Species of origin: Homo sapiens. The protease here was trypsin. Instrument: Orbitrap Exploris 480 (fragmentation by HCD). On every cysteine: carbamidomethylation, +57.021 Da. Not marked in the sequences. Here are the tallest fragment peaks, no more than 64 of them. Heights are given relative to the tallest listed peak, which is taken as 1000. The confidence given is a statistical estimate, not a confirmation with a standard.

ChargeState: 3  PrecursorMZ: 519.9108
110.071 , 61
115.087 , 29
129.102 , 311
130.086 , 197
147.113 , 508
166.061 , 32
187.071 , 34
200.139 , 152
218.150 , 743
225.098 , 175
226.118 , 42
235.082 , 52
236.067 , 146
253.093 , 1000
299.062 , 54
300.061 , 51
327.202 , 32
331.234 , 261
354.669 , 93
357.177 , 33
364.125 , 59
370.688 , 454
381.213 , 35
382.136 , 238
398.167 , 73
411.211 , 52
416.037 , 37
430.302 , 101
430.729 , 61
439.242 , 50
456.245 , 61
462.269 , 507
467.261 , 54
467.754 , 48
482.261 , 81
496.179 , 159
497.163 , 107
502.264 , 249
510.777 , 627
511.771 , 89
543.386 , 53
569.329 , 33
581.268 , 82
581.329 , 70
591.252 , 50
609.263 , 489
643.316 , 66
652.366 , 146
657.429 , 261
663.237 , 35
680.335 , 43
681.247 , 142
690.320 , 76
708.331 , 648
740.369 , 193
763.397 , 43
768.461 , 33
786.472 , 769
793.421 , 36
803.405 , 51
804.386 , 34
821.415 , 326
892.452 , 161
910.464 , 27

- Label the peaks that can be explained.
  147.11 y1, 218.15 y2, 381.21 y3, 482.26 y4, 581.33 y5, 652.37 y6, 439.24 y8 2+, 681.25 b6, 129.10 y1-H2O, 130.09 y1-NH3, 200.14 y2-H2O, 763.40 y7-NH3, 430.73 y8-NH3 2+, 663.24 b6-H2O, 110.07 imm. H

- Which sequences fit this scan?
  SPHDEDPQAVTYAK - 0.99
Probable co-eluting peptide: DHENIVIAK (2+, m/z 519.78): 253.09 b2, 331.23 y3, 382.14 b3, 430.30 y4, 496.18 b4, 543.39 y5, 609.26 b5, 657.43 y6, 708.33 b6, 786.47 y7, 821.42 b7, 892.45 b8